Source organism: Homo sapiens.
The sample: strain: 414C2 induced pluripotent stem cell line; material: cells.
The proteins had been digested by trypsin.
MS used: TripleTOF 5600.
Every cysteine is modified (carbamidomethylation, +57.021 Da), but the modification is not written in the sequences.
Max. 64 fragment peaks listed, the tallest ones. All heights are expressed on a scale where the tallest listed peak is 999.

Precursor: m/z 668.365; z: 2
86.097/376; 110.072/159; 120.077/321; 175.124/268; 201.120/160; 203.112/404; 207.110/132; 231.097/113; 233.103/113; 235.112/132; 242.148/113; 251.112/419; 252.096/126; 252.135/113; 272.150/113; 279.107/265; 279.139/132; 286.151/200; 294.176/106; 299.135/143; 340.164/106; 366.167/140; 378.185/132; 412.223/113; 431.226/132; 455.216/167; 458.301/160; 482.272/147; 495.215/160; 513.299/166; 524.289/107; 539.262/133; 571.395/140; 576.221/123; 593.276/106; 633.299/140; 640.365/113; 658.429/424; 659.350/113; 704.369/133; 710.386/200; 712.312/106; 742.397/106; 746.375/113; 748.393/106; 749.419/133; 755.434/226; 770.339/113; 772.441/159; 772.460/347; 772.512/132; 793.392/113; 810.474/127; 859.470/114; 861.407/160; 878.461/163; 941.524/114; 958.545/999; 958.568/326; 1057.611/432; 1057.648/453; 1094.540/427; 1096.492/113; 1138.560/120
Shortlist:
1. FMVWNSIGIIR, 99%
Elemental formula: C63H98N16O14S
Calculated mass: 1334.7169 Da
Cleavages seen: 6 of 10
Protein match: WD repeat and HMG-box DNA-binding protein 1 (WDHD1, O75717)
Location: 446-456
Taxon: Homo sapiens
Measured neutral mass: 1334.715 Da
Order taken from the database: F1-M2, G8-R11
Interpreted peaks: y8+ = 958.545, y9+ = 1057.611, y6+ = 658.429, Imm-L/I = 86.097, y7+ = 772.460, y7-NH3+ = 755.434, b7-NH3+ = 861.407, y4+ = 458.301, y5+ = 571.395, b3+ = 378.185, y8-NH3+ = 941.524, precursor-H2O++ = 659.350